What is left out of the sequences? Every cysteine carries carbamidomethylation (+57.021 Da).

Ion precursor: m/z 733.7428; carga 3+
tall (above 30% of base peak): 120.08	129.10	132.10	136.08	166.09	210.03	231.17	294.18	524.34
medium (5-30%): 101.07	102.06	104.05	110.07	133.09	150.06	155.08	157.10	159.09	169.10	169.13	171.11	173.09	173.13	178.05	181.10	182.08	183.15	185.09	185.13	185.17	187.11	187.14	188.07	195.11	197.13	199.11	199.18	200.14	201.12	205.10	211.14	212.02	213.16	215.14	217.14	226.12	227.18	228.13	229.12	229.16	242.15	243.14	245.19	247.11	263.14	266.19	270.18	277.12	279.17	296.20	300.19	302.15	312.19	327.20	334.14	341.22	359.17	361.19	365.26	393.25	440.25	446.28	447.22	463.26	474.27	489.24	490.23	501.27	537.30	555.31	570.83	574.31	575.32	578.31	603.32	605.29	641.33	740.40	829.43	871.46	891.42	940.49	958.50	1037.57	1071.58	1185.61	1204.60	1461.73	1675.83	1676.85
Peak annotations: 132.10 y1, 231.17 y2, 524.34 y5, 574.31 b5, 871.46 b8, 958.50 b9, 1071.58 b10, 1185.61 b12, 1461.73 b14, 213.16 y2-H2O, 940.49 b9-H2O, 829.43 b16-H2O^2+, 228.13 int. LGG, 294.18 int. PPV, 296.20 int. PVV, 300.19 int. VSL, 312.19 int. ITP, 334.14 int. GFE, 393.25 int. PPVV, 447.22 int. GFEI, 555.31 int. PTVSLG, 101.07 imm. Q, 102.06 imm. E, 104.05 imm. M, 120.08 imm. F
Ranking:
- KMSVQPTVSLGGFEITPPVVL, fairly confident, 90%
Modifications: none
Monoisotopic mass: 2198.2021 Da
Mass error: +2.0 ppm
Bond coverage: 9 of 20
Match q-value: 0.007
Protein: Nucleophosmin (NPM1, P06748)
Location: 80-100
Measured neutral mass: 2198.207 Da

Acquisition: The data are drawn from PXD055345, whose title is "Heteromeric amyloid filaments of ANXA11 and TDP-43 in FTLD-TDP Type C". The sample is from Homo sapiens. The digesting enzyme was chymotrypsin. Fragmentation: HCD; instrument: Q Exactive Plus.